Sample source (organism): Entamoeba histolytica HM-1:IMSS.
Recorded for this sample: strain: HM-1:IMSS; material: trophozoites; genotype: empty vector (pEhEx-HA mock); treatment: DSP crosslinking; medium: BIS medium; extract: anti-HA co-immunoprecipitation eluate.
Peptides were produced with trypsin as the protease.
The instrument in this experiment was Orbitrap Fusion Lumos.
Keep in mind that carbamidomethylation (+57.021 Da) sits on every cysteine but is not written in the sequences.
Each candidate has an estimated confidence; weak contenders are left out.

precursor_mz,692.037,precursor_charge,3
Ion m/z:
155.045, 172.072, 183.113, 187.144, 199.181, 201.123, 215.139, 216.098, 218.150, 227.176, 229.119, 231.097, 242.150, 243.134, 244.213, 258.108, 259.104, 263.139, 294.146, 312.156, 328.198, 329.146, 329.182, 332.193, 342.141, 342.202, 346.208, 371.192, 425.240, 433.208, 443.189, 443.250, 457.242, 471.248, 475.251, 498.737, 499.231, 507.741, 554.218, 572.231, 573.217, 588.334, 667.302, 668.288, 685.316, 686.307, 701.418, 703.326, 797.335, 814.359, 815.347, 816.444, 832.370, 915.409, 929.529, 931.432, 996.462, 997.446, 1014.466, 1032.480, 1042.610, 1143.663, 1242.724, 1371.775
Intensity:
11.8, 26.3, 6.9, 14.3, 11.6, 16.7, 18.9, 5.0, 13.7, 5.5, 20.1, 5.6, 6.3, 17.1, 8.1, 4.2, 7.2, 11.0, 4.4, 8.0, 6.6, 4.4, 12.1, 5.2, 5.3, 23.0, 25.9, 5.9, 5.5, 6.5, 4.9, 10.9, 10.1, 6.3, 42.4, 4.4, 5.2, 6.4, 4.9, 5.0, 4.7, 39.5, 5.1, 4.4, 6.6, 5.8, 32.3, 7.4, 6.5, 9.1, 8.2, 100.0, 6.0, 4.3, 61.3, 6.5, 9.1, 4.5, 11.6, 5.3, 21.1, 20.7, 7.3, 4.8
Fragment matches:
| m/z | ion |
|---|---|
| 218.150 | y2 |
| 346.208 | y3 |
| 475.251 | y4 |
| 588.334 | y5 |
| 701.418 | y6 |
| 816.444 | y7 |
| 929.529 | y8 |
| 1042.610 | y9 |
| 1143.663 | y10 |
| 1242.724 | y11 |
| 1371.775 | y12 |
| 172.072 | b2 |
| 259.104 | b3 |
| 703.326 | b7 |
| 832.370 | b8 |
| 931.432 | b9 |
| 1032.480 | b10 |
| 201.123 | y2-NH3 |
| 328.198 | y3-H2O |
| 329.182 | y3-NH3 |
| 457.242 | y4-H2O |
| 155.045 | b2-NH3 |
| 342.141 | b4-H2O |
| 443.189 | b5-H2O |
| 572.231 | b6-H2O |
| 573.217 | b6-NH3 |
| 685.316 | b7-H2O |
| 814.359 | b8-H2O |
| 815.347 | b8-NH3 |
| 1014.466 | b10-H2O |
| 187.144 | TL-CO internal |
| 199.181 | LI-CO internal |
| 215.139 | TL internal |
| 227.176 | LI internal |
| 229.119 | EV internal |
| 231.097 | TE internal |
| 243.134 | EI internal |
| 258.108 | EQ internal |
| 329.146 | EQA internal |
| 342.202 | IEV internal |
| 371.192 | LEQ internal |
| 443.250 | IEVT internal |
| 471.248 | EIEV internal |
Putative peptide: GNSTTEIEVTLIDLLEQAK (prob. 0.99)
Calculated mass: 2073.0841 Da; Share of listed intensity explained: 84%; Neutral mass: 2073.089 Da